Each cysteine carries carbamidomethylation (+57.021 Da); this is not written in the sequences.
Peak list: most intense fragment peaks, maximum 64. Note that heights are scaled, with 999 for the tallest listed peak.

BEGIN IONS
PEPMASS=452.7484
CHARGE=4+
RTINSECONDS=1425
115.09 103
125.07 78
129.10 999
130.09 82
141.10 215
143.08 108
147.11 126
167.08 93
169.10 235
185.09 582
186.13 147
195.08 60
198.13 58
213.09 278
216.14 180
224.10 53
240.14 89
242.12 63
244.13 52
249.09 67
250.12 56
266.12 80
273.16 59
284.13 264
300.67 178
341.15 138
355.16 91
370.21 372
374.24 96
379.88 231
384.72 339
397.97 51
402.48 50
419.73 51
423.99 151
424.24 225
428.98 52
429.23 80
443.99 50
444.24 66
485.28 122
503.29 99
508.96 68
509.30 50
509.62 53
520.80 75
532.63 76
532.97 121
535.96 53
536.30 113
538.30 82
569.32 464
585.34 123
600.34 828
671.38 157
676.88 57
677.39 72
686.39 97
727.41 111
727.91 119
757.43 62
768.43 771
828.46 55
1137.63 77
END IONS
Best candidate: DPAATSKPSGKPAPENLK (high, 99%)
Formula: C78H130N22O27; Theoretical neutral mass: 1806.9476 Da; Precursor mass error: +9.3 ppm; Cleavages seen: 13 of 17; Protein match: Protein phosphatase Slingshot homolog 1 (SSH1, Q8WYL5); Location: 1024-1041; Species: Homo sapiens
Annotated peaks:
  115.09 AA-CO internal
  129.10 y1-H2O
  130.09 y1-NH3
  141.10 PA-CO internal
  143.08 AA internal
  147.11 y1
  169.10 PA internal
  185.09 a2
  186.13 GK internal
  195.08 b2-H2O
  198.13 SK-H2O internal
  213.09 b2
  216.14 SK internal
  224.10 PSG-H2O internal
  240.14 PAA internal
  242.12 PSG internal
  244.13 AAT internal
  266.12 b3-H2O
  273.16 SGK internal
  284.13 b3
  300.67 y5²⁺
  341.15 PEN internal
  355.16 b4
  370.21 KPSG internal
  374.24 y3
  379.88 y11³⁺
  384.72 y7²⁺
  423.99 y17⁴⁺
  424.24 y17⁴⁺+i
  485.28 y14³⁺
  503.29 y4
  508.96 y15³⁺
  520.80 y10²⁺
  532.63 y16³⁺
  532.97 y16³⁺+i
  538.30 PSGKPA internal
  569.32 y11²⁺
  600.34 y5
  671.38 y6
  676.88 y13²⁺
  677.39 y13²⁺+i
  727.41 y14²⁺
  727.91 y14²⁺+i
  768.43 y7
  1137.63 y11

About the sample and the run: Sample: Homo sapiens. Protein cleavage by trypsin. Peptides were fragmented with HCD.